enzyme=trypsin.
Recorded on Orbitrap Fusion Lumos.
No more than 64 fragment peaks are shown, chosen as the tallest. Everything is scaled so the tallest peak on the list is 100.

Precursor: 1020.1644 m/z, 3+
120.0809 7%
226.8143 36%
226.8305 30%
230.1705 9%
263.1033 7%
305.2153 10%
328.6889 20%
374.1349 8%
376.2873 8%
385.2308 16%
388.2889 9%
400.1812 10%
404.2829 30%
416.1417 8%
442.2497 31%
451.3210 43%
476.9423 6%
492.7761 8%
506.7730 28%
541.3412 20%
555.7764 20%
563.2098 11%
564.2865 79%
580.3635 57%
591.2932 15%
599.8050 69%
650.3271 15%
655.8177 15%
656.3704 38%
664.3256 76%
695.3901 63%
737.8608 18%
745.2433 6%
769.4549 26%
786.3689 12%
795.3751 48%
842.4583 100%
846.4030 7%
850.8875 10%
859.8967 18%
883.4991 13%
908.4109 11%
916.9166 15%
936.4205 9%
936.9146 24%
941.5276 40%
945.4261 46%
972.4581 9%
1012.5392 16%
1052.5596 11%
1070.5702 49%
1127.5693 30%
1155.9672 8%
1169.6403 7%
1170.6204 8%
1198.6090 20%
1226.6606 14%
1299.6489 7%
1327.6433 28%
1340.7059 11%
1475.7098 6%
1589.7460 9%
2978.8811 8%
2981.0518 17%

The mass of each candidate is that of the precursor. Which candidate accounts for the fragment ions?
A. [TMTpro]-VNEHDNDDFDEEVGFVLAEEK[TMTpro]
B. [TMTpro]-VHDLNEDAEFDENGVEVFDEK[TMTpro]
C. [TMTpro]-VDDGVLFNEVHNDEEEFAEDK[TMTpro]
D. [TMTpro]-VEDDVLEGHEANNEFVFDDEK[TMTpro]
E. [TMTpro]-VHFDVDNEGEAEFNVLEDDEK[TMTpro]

B = [TMTpro]-VHDLNEDAEFDENGVEVFDEK[TMTpro].

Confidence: 99%
Matched peaks:
- 842.4583: y4
- 564.2865: b7^2
- 664.3256: b9^2
- 599.8050: b8^2
- 695.3901: y3
- 580.3635: y2
- 1070.5702: y6
- 795.3751: b11^2
- 945.4261: b14^2
- 451.3210: y1
- 941.5276: y5
- 656.3704: b3
- 442.2497: b5^2
- 404.2829: b1
- 1127.5693: b7
- 1327.6433: b9
- 506.7730: b6^2
- 769.4549: b4
- 936.9146: b14-17^2
- 328.6889: b3^2
- 541.3412: b2
- 1198.6090: b8
- 555.7764: b7-17^2
- 859.8967: b12^2
- 737.8608: b10^2
- 1012.5392: b6
- 385.2308: b4^2
- 916.9166: b13^2
- 655.8177: b9-17^2
- 591.2932: b8-17^2
- 1226.6606: y8
- 883.4991: b5
- 786.3689: b11-18^2
- 1340.7059: y9
- 908.4109: b13-17^2
- 1052.5596: y6-18
- 400.1812: internal ENGV
- 850.8875: b12-18^2
- 305.2153: tag ion
- 936.4205: b14-18^2
- 1589.7460: b11
- 376.2873: a1
- 416.1417: internal DENG
- 1169.6403: y7
- 263.1033: internal FD
- 120.0809: immonium F
- 1299.6489: a9